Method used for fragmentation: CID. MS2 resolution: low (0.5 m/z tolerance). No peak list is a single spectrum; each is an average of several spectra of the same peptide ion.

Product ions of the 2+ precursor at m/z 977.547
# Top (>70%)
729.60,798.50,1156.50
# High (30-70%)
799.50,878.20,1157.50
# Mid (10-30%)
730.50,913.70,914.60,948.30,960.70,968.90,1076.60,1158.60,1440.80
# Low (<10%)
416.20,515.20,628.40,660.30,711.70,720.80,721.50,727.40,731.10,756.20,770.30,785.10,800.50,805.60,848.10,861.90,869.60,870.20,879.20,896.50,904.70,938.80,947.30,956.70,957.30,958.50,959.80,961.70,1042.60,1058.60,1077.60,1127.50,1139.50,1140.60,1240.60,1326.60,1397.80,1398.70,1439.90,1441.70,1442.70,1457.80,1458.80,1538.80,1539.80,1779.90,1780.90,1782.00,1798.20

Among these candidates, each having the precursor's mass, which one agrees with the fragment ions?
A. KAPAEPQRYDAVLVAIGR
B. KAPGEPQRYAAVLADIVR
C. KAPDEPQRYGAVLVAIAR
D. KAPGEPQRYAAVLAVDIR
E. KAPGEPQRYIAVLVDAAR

The answer is A, KAPAEPQRYDAVLVAIGR.

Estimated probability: 99%
Ions assigned: y4+ (416.20); y5+ (515.20); y6+ (628.40); y7+ (727.40); y13++ (729.60); y8+ (798.50); y8+ M+1 (799.50); b15++ (805.60); y16++ (878.20); y9-NH3+ (896.50); y9+ or y17++ (913.70); y10-H2O+ (1058.60); y10+ (1076.60); y10+ M+1 (1077.60); b10-NH3+ (1139.50); b10-NH3+ M+1 (1140.60); b10+ (1156.50); b10+ M+1 (1157.50); b12+ (1326.60); y13-NH3+ (1440.80); y13-NH3+ M+1 (1441.70); y13+ (1457.80); y13+ M+1 (1458.80); b14+ (1538.80); b14+ M+1 (1539.80); b17+ (1779.90); b17+ M+1 (1780.90)